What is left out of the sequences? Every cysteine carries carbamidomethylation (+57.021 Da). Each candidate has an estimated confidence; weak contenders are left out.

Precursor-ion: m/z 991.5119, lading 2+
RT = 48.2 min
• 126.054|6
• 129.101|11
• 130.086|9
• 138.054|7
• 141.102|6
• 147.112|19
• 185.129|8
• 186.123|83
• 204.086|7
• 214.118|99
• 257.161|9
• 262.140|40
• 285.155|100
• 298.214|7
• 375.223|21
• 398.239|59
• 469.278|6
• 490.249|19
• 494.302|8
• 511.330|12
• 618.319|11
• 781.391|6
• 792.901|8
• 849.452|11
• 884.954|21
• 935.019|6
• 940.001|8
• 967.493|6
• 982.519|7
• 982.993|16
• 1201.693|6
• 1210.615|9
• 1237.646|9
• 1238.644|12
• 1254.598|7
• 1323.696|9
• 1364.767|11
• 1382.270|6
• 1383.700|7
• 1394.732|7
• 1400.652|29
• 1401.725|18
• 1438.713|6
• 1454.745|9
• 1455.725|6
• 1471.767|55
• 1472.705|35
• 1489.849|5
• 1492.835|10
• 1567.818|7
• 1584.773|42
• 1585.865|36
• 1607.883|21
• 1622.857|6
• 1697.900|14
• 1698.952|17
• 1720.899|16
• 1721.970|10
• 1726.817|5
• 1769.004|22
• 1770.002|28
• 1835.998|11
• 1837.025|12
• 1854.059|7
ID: NVALLAYNRWYQDLDK (confidence 99%)
Chemical formula: C91H136N24O26
Calculated mass: 1981.0058 Da
Measured neutral mass: 1981.009 Da
Labelled peaks: 129.101: y1-18; 130.086: y1-17; 147.112: y1; 185.129: int AL; 186.123: a2; 214.118: b2; 257.161: a3; 262.140: y2; 285.155: b3; 298.214: int ALL; 375.223: y3; 398.239: b4; 490.249: y4; 494.302: b5-17; 511.330: b5; 618.319: y5; 792.901: y12^2; 849.452: y13^2; 884.954: y14^2; 982.519: p-18^2; 982.993: p-17^2; 1400.652: y10; 1584.773: y12; 1720.899: b14

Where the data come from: The sample under study is from Homo sapiens. Proteolytic enzyme: trypsin. Fragmented using HCD.